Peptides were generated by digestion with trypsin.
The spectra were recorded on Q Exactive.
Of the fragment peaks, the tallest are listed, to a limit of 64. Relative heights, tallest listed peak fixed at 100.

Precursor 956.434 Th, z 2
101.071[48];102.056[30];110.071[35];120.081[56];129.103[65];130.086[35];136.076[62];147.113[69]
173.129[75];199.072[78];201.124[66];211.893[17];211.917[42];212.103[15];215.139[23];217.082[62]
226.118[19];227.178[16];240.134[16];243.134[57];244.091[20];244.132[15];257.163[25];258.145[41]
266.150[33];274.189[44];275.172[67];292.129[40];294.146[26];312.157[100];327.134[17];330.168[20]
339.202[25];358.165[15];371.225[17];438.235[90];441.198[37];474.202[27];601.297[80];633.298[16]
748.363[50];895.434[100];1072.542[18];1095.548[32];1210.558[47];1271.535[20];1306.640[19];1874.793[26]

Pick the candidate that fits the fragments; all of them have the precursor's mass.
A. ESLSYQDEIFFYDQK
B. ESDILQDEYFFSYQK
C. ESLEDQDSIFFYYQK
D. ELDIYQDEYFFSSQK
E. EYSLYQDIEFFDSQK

ESLEDQDSIFFYYQK, choice C. b and y ion matches: 4 for A, 4 for B, 9 for C, 4 for D and 2 for E.

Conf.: 99%
Annotation: Q immonium at 101.071, a1 at 102.056, F immonium at 120.081, y1-18 at 129.103, y1-17 at 130.086, Y immonium at 136.076, y1 at 147.113, internal-SL-28 at 173.129, b2-18 at 199.072, internal-SL at 201.124, internal-LE-28 at 215.139, b2 at 217.082, internal-LE at 243.134, internal-DQ at 244.091, y2-18 at 257.163, y2-17 at 258.145, y2 at 275.172, internal-YQ at 292.129, b3-18 at 312.157, internal-YY at 327.134, b3 at 330.168, y3 at 438.235, b4-18 at 441.198, internal-FYY at 474.202, y4 at 601.297, y5 at 748.363, y6 at 895.434, y8 at 1095.548